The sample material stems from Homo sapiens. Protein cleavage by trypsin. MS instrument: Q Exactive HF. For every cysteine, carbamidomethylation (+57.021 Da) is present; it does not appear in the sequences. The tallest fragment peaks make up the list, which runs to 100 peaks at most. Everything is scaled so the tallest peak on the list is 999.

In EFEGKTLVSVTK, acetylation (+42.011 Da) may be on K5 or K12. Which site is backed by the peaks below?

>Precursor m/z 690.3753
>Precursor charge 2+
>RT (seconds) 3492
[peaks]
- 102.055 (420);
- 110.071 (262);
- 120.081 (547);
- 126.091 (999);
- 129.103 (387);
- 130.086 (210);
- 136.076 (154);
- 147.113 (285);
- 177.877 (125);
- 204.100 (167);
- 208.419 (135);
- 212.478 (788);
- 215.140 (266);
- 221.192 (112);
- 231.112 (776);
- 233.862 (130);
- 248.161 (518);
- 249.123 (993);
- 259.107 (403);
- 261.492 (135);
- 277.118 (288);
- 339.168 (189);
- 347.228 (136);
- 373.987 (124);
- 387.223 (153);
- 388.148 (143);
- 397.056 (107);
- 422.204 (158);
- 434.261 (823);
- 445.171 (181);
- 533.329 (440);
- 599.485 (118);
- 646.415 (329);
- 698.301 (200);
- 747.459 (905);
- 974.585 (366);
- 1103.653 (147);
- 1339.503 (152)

It is on K5, making the peptide EFEGK(ac)TLVSVTK. y2 at 248.161, y4 at 434.261 and y7 at 747.459 can be explained by K5 but not by K12.

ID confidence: 99%
Fragment assignments:
102.055: a1
120.081: Imm-F
126.091: Imm-K(ac)-17
129.103: y1-18
130.086: y1-17
147.113: y1
215.140: int. TL
248.161: y2
249.123: a2
259.107: b2-18
277.118: b2
347.228: y3
387.223: int. VSVT
388.148: b3-18
434.261: y4
445.171: b4-18
533.329: y5
646.415: y6
747.459: y7
974.585: y9